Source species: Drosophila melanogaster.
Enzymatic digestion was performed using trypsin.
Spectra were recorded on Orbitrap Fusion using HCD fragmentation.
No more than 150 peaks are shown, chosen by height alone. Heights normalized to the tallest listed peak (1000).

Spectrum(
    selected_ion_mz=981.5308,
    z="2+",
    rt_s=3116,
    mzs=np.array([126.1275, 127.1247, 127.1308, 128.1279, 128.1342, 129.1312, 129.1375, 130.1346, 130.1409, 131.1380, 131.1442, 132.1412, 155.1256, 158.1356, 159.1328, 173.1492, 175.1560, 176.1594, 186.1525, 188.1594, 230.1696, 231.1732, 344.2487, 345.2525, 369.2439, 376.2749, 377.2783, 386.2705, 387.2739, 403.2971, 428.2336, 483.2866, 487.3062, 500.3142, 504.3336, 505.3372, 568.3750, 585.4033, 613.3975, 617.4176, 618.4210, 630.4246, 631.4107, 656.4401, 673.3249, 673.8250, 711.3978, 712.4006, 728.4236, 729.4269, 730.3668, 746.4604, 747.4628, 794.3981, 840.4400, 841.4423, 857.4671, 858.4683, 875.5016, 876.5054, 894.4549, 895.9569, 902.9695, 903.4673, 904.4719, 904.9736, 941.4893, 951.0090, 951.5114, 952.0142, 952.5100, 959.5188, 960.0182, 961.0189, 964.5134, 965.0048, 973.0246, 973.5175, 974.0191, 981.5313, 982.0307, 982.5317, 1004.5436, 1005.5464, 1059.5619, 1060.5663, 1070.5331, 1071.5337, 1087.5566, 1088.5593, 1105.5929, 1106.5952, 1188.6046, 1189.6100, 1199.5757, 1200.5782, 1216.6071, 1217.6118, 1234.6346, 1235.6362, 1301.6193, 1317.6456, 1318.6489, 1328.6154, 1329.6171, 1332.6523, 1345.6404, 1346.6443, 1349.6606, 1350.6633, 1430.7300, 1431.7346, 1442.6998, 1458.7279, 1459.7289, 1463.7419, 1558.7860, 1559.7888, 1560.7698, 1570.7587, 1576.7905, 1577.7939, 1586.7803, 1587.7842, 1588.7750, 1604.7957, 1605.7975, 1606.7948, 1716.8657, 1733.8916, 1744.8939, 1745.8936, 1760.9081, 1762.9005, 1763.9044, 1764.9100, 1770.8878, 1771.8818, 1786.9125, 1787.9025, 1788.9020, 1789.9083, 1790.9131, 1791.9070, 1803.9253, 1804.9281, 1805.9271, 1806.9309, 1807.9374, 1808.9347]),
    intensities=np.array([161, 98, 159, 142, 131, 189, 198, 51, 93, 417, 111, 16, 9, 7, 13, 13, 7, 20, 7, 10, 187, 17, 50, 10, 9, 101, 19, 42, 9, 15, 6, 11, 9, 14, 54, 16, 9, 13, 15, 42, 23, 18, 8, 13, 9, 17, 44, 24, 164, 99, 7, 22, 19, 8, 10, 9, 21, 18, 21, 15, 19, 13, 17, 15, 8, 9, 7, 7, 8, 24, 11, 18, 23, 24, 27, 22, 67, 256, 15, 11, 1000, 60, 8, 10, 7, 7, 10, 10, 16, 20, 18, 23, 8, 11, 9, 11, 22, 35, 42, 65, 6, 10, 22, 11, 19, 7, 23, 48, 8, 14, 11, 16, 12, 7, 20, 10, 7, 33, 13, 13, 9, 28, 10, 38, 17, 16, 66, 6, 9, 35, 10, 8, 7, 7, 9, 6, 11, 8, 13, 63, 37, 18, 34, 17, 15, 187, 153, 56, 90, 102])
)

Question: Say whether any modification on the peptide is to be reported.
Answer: Reportable modification: yes; a TMT 6/10/11-plex tag on the N-terminus and a TMT 6/10/11-plex tag on K12.

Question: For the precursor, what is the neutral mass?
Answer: Taking the proton mass 1.00728 off the m/z and then multiplying by 2 gives 1961.047 Da.

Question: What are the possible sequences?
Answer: [+229.1629]-RNLDETEEELQK[+229.1629], 0.99

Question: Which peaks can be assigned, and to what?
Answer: 126.1275: tag reporter, 127.1247: tag reporter, 127.1308: tag reporter, 128.1279: tag reporter, 128.1342: tag reporter, 129.1312: tag reporter, 129.1375: tag reporter, 130.1346: tag reporter, 130.1409: tag reporter, 131.1380: tag reporter, 131.1442: tag reporter, 132.1412: tag reporter 13C, 230.1696: tag ion, 231.1732: tag ion 13C, 376.2749: y1, 377.2783: y1 13C, 386.2705: b1, 387.2739: b1 13C, 483.2866: b2-NH3, 487.3062: y2-NH3, 500.3142: b2, 504.3336: y2, 505.3372: y2 13C, 585.4033: a3, 613.3975: b3, 617.4176: y3, 618.4210: y3 13C, 673.3249: b9^2+, 711.3978: b4-NH3, 712.4006: b4-NH3 13C, 728.4236: b4, 729.4269: b4 13C, 746.4604: y4, 747.4628: y4 13C, 840.4400: b5-NH3, 841.4423: b5-NH3 13C, 857.4671: b5, 858.4683: b5 13C, 875.5016: y5, 876.5054: y5 13C, 941.4893: b6-NH3, 973.0246: prec-NH3^2+, 981.5313: prec^2+, 1004.5436: y6, 1059.5619: a7, 1060.5663: a7 13C, 1070.5331: b7-NH3, 1071.5337: b7-NH3 13C, 1087.5566: b7, 1088.5593: y7-NH3, 1105.5929: y7, 1106.5952: y7 13C, 1188.6046: a8, 1189.6100: a8 13C, 1199.5757: b8-NH3, 1200.5782: b8-NH3 13C, 1216.6071: b8, 1217.6118: y8-NH3, 1234.6346: y8, 1317.6456: a9, 1328.6154: b9-NH3, 1345.6404: b9, 1349.6606: y9, 1350.6633: y9 13C, 1430.7300: a10, 1431.7346: a10 13C, 1458.7279: b10, 1558.7860: y11-H2O, 1576.7905: y11, 1586.7803: b11

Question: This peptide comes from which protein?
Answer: Myosin heavy chain, non-muscle (zip, Q99323), residues 1968 to 1979; number of other genes with the same peptide: 1.

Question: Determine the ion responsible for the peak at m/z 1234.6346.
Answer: The peak at m/z 1234.6346 is assigned to y8, which represents the last 8 residues (ETEEELQK), charge 1+.